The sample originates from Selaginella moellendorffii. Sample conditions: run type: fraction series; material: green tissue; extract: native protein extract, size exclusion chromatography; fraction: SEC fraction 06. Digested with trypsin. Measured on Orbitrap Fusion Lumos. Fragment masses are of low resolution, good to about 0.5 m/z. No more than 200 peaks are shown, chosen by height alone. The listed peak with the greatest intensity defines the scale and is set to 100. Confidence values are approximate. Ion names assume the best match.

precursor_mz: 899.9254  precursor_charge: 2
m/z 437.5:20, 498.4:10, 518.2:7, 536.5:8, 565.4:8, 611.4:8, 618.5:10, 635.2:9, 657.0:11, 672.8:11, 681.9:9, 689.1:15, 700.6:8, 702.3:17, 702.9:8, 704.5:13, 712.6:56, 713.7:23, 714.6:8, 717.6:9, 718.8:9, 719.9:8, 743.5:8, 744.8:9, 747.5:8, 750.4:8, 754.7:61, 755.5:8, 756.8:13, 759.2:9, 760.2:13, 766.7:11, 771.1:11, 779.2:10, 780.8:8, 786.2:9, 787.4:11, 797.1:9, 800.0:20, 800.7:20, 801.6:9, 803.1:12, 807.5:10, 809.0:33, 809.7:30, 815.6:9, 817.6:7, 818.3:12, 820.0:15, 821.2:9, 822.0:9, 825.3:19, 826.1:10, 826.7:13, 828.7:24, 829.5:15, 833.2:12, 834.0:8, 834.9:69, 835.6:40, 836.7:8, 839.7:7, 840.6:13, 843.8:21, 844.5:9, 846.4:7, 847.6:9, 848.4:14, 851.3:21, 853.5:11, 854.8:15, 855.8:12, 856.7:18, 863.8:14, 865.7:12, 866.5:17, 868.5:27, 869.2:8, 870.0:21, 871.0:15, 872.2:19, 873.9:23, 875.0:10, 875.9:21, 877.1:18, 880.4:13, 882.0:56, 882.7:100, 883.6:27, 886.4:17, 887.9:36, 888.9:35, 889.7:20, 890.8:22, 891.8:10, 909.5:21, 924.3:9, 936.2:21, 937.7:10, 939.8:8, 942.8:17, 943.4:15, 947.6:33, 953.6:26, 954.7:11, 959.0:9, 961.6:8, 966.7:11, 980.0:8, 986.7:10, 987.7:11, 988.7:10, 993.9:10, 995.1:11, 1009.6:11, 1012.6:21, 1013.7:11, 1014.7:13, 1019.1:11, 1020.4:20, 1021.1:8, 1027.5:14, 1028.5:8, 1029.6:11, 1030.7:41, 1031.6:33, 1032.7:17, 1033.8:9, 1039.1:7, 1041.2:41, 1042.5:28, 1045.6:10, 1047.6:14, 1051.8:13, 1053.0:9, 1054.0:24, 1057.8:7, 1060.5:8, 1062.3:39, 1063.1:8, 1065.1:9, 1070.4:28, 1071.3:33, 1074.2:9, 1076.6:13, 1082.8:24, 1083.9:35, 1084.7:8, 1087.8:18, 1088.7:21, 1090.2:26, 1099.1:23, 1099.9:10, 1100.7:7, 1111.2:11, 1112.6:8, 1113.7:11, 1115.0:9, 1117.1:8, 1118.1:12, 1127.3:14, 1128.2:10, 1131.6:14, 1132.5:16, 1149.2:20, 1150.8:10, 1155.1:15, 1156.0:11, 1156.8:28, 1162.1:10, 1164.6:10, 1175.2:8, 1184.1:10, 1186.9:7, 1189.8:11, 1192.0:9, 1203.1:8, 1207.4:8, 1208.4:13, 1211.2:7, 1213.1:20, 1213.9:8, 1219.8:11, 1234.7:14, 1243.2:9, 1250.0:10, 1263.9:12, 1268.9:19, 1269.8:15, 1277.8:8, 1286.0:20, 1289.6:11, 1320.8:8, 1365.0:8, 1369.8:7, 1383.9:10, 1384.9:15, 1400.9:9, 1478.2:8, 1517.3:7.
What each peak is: 565.4 is y4, 712.6 is y5, 713.7 is y5 isotope, 825.3 is y6, 846.4 is b7, 1234.7 is b10
Suggested sequence: ISSQDWEQIFQDFR [fairly confident]
PTMs: none; Molecular formula: C81H115N21O26; Theoretical neutral mass: 1797.8322 Da; Mass error: +2.2 ppm; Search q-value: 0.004